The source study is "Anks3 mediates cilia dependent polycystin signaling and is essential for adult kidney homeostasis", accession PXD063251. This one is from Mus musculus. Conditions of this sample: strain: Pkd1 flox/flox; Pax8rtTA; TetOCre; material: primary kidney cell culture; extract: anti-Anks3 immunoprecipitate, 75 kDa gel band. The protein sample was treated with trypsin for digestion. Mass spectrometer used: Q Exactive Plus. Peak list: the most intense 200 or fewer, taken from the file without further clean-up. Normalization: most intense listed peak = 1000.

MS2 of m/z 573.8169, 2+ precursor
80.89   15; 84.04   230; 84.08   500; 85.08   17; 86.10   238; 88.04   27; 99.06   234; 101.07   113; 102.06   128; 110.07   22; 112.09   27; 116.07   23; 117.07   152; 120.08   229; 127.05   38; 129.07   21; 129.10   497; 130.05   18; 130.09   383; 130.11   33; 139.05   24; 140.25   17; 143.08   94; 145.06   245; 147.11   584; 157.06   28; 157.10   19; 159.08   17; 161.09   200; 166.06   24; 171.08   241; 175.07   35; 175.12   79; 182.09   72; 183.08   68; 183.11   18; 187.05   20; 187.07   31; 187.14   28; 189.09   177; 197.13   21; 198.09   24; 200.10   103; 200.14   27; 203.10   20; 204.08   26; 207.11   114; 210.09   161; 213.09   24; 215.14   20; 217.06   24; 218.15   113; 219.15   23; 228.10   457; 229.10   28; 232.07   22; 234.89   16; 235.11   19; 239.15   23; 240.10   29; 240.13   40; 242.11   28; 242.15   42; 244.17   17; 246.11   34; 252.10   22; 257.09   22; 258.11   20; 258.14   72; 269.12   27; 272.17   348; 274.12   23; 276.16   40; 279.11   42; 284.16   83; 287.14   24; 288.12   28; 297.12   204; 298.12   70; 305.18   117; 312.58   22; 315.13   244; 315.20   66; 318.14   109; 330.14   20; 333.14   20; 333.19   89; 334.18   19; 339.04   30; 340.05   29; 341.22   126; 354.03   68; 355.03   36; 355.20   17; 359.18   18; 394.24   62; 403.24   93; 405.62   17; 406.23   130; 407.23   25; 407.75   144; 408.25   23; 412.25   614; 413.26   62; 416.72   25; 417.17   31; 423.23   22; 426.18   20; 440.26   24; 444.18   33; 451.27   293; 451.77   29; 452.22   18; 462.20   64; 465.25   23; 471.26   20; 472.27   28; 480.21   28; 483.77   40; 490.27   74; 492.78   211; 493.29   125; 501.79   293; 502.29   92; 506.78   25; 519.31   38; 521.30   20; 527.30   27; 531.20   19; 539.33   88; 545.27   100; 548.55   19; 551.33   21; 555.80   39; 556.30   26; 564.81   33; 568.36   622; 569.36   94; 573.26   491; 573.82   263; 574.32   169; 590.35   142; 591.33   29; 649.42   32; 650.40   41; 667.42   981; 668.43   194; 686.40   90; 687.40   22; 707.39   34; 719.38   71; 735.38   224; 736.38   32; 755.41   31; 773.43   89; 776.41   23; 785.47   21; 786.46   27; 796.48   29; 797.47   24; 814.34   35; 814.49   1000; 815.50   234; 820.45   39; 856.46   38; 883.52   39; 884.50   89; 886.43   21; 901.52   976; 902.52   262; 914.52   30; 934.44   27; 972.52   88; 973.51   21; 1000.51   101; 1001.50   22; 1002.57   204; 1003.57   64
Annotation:
K-NH3 immonium: 84.08
K-NH3 immonium iso1: 85.08
R-NH3 immonium: 112.09
a2: 117.07
F immonium: 120.08
b2-H2O: 127.05
y1-H2O: 129.10
y1-NH3: 130.09
y1-H2O iso1: 130.11
b2: 145.06
y1: 147.11
internal ST-CO: 161.09
internal ST-H2O: 171.08
internal ST: 189.09
y2-H2O: 200.14
internal SF-CO: 207.11
y2: 218.15
y2 iso1: 219.15
b3-H2O: 228.10
b3-H2O iso1: 229.10
internal SF: 235.11
b3: 246.11
b4-H2O: 315.13
y3: 315.20
b4: 333.14
internal SFV: 334.18
b7-H2O 2+: 359.18
y4-H2O: 394.24
internal FVR: 403.24
y7 2+: 407.75
y7 2+ iso1: 408.25
y4: 412.25
y4 iso1: 413.26
b8 2+: 416.72
y8 2+: 451.27
y8 2+ iso1: 451.77
b5-H2O: 462.20
b9 2+: 465.25
b5: 480.21
internal SFVR: 490.27
y9-H2O 2+: 492.78
y9-H2O 2+ iso1: 493.29
y9 2+: 501.79
y9 2+ iso1: 502.29
y5-NH3: 551.33
parent-H2O 2+: 564.81
y5: 568.36
y5 iso1: 569.36
parent 2+: 573.82
parent 2+ iso1: 574.32
y6-NH3: 650.40
y6: 667.42
y6 iso1: 668.43
a7: 707.39
b7: 735.38
b7 iso1: 736.38
y7-NH3: 797.47
y7: 814.49
y7 iso1: 815.50
y8-H2O: 883.52
y8-NH3: 884.50
y8: 901.52
y8 iso1: 902.52
a10: 972.52
a10 iso1: 973.51
b10: 1000.51
y9: 1002.57
y9 iso1: 1003.57
Proposed peptides:
#1 GSTSFVRPPAK	confident
PTMs: none
Theoretical neutral mass: 1145.6193 Da
Bond coverage: 9 of 10
From protein: Protein mono-ADP-ribosyltransferase PARP12 (Parp12, Q8BZ20)
Residues: 640-650
Precursor neutral mass: 1145.619 Da